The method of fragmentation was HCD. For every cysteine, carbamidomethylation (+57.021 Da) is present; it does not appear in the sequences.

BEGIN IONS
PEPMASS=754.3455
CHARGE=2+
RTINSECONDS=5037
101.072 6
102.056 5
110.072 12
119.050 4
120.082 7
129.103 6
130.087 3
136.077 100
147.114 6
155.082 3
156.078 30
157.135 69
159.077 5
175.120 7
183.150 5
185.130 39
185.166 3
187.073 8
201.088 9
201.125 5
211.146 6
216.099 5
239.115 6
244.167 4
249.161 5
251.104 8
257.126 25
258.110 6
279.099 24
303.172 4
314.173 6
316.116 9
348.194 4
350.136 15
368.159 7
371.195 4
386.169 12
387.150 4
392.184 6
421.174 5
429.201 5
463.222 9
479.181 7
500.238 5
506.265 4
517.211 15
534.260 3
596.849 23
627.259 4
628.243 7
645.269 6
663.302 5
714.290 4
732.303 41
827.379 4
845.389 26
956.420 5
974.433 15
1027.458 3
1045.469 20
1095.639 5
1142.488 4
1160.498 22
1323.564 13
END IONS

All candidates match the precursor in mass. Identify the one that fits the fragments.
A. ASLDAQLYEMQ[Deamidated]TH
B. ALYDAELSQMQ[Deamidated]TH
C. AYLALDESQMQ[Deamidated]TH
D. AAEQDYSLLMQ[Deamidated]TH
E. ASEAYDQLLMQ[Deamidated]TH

Option B. Looking at matched b and y ions, we get 5 for A, 16 for B, 8 for C, 4 for D and 5 for E.

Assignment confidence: 0.99
Ions assigned:
101.072,immonium Q
102.056,immonium E
110.072,immonium H
136.077,immonium Y
156.078,y1
157.135,a2
159.077,internal-DA-CO
185.130,b2
187.073,internal-DA
201.088,internal-AE
201.125,internal-LS
216.099,internal-SQ
239.115,y2-H2O
251.104,internal-YD-CO
257.126,y2
279.099,internal-YD
314.173,internal-AEL
316.116,internal-DAE
348.194,b3
350.136,internal-YDA
368.159,y3-H2O
386.169,y3
392.184,internal-LYD
429.201,internal-DAEL
463.222,b4
479.181,internal-YDAE
506.265,a5
517.211,y4
534.260,b5
627.259,y5-H2O
628.243,y5-NH3
645.269,y5
663.302,b6
714.290,y6-H2O
732.303,y6
827.379,y7-H2O
845.389,y7
956.420,y8-H2O
974.433,y8
1027.458,y9-H2O
1045.469,y9
1142.488,y10-H2O
1160.498,y10
1323.564,y11